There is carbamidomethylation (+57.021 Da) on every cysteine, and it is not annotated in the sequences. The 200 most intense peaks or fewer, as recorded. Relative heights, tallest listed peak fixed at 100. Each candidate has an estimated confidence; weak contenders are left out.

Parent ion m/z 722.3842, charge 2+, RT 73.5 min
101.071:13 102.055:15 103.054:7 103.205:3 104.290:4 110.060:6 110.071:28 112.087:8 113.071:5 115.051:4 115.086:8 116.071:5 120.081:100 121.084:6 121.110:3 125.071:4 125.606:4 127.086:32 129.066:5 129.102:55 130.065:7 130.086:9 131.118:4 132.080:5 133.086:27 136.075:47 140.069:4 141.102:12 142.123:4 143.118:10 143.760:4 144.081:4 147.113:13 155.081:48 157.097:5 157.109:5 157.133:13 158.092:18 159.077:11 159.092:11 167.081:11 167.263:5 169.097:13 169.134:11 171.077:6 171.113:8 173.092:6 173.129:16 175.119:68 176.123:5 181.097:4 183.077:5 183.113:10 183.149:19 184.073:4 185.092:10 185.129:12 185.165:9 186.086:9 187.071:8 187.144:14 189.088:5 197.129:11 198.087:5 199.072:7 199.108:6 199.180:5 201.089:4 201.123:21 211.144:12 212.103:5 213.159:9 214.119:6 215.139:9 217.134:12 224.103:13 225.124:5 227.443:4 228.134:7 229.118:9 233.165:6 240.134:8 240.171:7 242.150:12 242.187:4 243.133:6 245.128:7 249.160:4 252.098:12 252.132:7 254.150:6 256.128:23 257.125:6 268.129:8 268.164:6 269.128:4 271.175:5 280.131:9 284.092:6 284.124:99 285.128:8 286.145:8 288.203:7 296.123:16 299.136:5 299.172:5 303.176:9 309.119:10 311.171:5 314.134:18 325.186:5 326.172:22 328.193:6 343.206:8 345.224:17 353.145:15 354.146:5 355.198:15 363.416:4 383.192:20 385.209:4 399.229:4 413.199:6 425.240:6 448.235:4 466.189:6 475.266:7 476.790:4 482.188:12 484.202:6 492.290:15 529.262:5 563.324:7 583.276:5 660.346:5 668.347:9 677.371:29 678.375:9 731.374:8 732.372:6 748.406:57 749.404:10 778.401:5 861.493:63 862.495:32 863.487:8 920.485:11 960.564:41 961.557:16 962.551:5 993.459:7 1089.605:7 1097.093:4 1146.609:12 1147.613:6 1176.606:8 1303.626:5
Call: (+27.99)-ATPGEVLANAFGLR
Confidence in the match: 30%
Observed mass: 1442.754 Da
Fragment annotation:
  102.055 E immonium
  112.087 R-NH3 immonium
  120.081 F immonium
  121.084 F immonium 13C
  157.109 y1-H2O
  158.092 y1-NH3
  173.092 a2
  175.119 y1
  176.123 y1 13C
  183.077 b2-H2O
  201.089 b2
  256.128 internal TPG
  257.125 internal ANA
  271.175 y2-NH3
  280.131 b3-H2O
  284.124 internal PGE
  285.128 internal PGE 13C
  288.203 y2
  299.172 internal LAN
  328.193 y3-NH3
  345.224 y3
  383.192 internal PGEV
  466.189 b5-H2O
  475.266 y4-NH3
  484.202 b5
  492.290 y4
  563.324 y5
  583.276 b6
  660.346 y6-NH3
  677.371 y6
  678.375 y6 13C
  731.374 y7-NH3
  732.372 y7-NH3 13C
  748.406 y7
  749.404 y7 13C
  861.493 y8
  862.495 y8 13C
  960.564 y9
  1089.605 y10

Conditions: Proteolytic enzyme: trypsin. Fragmentation technique: HCD.